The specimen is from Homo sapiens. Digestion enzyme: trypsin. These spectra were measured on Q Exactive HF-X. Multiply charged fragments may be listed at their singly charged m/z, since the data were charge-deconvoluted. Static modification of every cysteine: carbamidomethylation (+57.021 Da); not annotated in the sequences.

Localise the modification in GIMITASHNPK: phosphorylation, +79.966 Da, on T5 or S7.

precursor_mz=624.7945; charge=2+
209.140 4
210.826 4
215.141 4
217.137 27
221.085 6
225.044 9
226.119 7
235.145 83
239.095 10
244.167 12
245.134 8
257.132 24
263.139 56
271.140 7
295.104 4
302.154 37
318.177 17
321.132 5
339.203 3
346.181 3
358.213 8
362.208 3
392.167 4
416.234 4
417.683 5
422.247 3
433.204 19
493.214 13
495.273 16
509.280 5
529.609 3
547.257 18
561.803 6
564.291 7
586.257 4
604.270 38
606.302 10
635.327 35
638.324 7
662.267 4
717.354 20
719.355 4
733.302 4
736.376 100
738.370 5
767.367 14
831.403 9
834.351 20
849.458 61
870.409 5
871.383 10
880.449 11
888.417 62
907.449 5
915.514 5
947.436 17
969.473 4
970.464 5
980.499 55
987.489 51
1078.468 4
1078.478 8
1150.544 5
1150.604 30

y5 at 662.267 and y6 at 733.302: consistent with S7, not with T5. The site turns out to be S7: GIMITAS(ph)HNPK.

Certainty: 0.99
Assigned peaks:
y2: 244.167
b3: 302.154
MIT internal: 346.181
y3: 358.213
y7++: 417.683
y4: 495.273
y5-H3PO4: 564.291
y6-H3PO4: 635.327
y5: 662.267
y6: 733.302
y7-H3PO4: 736.376
y7: 834.351
y8-H3PO4: 849.458
b9-H3PO4: 907.449
y8: 947.436
y9-H3PO4: 980.499
y9: 1078.478